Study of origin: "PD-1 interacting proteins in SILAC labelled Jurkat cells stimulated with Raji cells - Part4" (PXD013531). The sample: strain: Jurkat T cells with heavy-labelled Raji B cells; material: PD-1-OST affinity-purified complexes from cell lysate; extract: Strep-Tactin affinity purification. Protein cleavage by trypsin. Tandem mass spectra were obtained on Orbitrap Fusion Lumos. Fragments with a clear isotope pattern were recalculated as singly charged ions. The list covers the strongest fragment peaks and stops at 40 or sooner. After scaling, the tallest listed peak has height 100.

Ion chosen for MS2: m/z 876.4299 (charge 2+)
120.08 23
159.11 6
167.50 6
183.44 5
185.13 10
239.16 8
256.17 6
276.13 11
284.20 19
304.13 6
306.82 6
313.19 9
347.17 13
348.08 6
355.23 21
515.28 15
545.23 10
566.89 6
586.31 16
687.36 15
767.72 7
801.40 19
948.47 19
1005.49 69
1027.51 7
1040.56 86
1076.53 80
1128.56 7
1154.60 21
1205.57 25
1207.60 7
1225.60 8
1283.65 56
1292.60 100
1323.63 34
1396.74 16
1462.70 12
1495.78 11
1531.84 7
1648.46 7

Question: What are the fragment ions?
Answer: 256.17 = y2 +TK(+8), 515.28 = y4 +C(cam)V, 586.31 = y5 +A, 687.36 = y6 +T, 801.40 = y7 +N, 948.47 = y8 +F, 1005.49 = y9 +G, 1076.53 = y10 +A, 1205.57 = y11 +E, 1292.60 = y12 +S, 1462.70 = y14 +GL, 347.17 = b4, 276.13 = int AFG, 120.08 = imm(F)

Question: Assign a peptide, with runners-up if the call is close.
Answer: AAFGLSEAGFNTAC(cam)VTK(+8)
Reliability: 99%

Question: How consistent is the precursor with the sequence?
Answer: Computed m/z 876.4293, giving +0.7 ppm error.

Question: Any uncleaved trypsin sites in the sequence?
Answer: No missed sites.